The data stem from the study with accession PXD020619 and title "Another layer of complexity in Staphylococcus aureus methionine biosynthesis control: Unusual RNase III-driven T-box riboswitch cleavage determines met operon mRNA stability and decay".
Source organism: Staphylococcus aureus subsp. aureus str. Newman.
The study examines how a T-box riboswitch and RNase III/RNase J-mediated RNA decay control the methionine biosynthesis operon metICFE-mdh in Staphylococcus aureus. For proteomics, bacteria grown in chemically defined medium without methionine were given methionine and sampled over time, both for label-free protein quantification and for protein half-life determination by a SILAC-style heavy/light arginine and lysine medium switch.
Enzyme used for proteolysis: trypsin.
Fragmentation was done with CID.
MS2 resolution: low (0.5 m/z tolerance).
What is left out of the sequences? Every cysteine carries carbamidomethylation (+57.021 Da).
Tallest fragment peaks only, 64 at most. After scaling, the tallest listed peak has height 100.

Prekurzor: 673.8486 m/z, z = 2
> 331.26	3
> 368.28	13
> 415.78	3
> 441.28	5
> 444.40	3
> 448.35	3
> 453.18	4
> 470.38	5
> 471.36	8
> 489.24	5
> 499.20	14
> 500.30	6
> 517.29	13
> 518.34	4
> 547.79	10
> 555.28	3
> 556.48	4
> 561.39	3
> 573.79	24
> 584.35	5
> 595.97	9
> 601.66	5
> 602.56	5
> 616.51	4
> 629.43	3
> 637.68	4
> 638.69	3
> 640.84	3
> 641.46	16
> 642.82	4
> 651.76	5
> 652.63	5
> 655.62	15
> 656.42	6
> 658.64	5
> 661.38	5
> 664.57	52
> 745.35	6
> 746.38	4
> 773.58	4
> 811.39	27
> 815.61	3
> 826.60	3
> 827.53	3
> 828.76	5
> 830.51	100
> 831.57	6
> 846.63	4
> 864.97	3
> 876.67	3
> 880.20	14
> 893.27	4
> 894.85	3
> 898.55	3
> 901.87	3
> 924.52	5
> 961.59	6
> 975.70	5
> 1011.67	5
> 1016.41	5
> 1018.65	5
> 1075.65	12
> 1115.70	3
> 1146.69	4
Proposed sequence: SLAGGMPMSAIVGR, probability 0.99
Formula: C56H99N17O17S2 | Monoisotopic mass: 1345.6846 Da | Precursor mass error: -1.5 ppm | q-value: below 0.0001 | Source protein: (S)-3-amino-2-methylpropionate transaminase (NWMN_2501, A0A0H3KF96) | Taxon: Staphylococcus aureus | Measured neutral mass: 1345.683 Da | Order not shown by the fragments: S1-L2, P7-M8, S9-A10, G13-R14
Ions assigned: y8 (830.51), prec-18^2 (664.57), y12^2 (573.79), b6-18 (499.20), b5-18 (368.28), b6 (517.29), y11 (1075.65), b8 (745.35), y9 (961.59), y8 M+1 (831.57), y6-18 (584.35), y10 (1018.65), a6 (489.24), b6 M+1 (518.34), y12 (1146.69), b8 M+1 (746.38), b12 (1115.70), y4 (444.40), y3 (331.26), y8^2 (415.78)